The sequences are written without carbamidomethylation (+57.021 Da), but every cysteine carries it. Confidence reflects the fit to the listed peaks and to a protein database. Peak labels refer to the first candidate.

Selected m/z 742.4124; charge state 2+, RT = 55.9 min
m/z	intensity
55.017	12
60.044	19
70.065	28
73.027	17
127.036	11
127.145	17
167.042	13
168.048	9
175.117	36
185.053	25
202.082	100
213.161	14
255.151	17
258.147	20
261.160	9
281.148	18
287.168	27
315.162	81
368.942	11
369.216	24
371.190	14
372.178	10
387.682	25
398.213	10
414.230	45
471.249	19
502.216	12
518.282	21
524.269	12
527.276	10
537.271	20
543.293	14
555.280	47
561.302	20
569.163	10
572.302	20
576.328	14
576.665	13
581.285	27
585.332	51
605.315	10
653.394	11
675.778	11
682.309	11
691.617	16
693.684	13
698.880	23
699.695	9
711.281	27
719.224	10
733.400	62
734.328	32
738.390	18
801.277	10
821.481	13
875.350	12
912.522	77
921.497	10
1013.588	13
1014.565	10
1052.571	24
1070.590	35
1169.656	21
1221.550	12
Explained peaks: 175.117 -> y1, 912.522 -> y8, 1070.590 -> y10, 1169.656 -> y11, 585.332 -> y11^2, 202.082 -> b2, 315.162 -> b3, 414.230 -> b4, 471.249 -> b5, 572.302 -> b6, 1052.571 -> y10-H2O, 527.276 -> y10-NH3^2, 576.328 -> y11-H2O^2, 185.053 -> b2-NH3, 555.280 -> b6-NH3, 60.044 -> a1, 287.168 -> a3, 733.400 -> precursor-H2O^2, 70.065 -> imm P
Interpretation: SNIVGTPASQLLQR [90%]
Modifications: none; Theoretical neutral mass: 1482.8154 Da; Error: -3.5 ppm; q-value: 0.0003; Residues whose order the peaks leave open: S1-N2, P7-Q13

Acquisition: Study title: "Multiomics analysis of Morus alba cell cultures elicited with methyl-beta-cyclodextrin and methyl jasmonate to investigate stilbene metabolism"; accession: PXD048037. The material is from Morus alba. Conditions of this sample: material: suspension culture cells; extract: total protein, phenol extraction, tryptic digest; treatment: control (unelicited); time: 72 h. The enzyme used for digestion was trypsin. Peptides were fragmented with CID and the spectra were recorded on 6550 iFunnel Q-TOF LC/MS.